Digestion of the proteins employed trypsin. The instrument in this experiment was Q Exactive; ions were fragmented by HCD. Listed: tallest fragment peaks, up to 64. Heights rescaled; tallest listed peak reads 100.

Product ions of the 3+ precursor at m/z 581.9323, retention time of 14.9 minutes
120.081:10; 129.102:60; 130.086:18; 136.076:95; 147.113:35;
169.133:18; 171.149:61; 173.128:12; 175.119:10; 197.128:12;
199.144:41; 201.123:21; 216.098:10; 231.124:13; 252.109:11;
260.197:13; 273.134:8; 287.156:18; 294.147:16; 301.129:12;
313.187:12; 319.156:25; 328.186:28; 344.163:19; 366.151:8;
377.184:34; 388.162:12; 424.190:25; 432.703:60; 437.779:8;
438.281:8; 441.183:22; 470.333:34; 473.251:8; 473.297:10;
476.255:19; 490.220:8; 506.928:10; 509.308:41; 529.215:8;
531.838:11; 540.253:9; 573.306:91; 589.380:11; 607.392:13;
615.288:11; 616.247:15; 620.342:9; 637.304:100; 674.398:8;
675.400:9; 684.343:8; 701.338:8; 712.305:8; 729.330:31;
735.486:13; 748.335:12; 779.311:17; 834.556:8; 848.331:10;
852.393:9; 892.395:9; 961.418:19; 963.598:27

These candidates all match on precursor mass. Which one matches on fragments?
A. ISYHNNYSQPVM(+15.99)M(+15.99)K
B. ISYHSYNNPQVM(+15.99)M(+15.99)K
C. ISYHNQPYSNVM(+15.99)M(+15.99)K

Final answer: A, ISYHNNYSQPVM(+15.99)M(+15.99)K.

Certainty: 99%
Peak identities:
129.102  y1-H2O
130.086  y1-NH3
136.076  immonium Y
147.113  y1
173.128  a2
201.123  b2
287.156  y5-CH4SO++
294.147  y2
319.156  y5++
344.163  internal PVM(+15.99)
366.151  internal HNN
377.184  y3-CH4SO
388.162  internal SYH
441.183  y3
476.255  y4-CH4SO
490.220  b8++
529.215  internal YHNN
540.253  y4
573.306  y5-CH4SO
615.288  b5
637.304  y5
701.338  a6
712.305  b6-NH3
729.330  b6
748.335  y6-NH3
852.393  y7
892.395  b7
961.418  b8-H2O